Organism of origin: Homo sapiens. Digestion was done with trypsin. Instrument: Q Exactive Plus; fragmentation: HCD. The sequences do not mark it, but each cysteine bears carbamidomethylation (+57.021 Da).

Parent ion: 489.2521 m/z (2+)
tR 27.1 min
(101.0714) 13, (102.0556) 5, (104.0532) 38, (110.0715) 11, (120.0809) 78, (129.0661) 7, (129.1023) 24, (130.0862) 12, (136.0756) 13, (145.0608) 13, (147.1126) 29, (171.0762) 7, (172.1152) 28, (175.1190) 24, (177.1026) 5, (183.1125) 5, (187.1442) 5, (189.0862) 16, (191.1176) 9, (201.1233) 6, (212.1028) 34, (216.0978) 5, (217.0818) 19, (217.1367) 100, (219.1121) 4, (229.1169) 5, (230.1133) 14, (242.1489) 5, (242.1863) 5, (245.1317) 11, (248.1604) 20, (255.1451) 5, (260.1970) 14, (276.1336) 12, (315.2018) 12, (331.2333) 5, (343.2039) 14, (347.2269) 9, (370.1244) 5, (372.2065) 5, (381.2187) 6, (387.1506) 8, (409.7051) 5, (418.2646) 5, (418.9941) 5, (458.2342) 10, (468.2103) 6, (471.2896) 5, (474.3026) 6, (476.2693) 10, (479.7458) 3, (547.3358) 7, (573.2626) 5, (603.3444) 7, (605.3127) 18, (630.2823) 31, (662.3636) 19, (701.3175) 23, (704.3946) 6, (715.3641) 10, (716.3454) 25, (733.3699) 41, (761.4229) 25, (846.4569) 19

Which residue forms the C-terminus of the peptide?
Lysine (K).

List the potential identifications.
MLQEEVTK (firm, 99%)

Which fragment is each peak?
mz,ion
147.1126,y1
248.1604,y2
347.2269,y3
476.2693,y4
605.3127,y5
733.3699,y6
846.4569,y7
245.1317,b2
129.1023,y1-H2O
130.0862,y1-NH3
715.3641,y6-H2O
716.3454,y6-NH3
217.1367,a2
387.1506,int. QEE
101.0714,immonium Q
102.0556,immonium E
104.0532,immonium M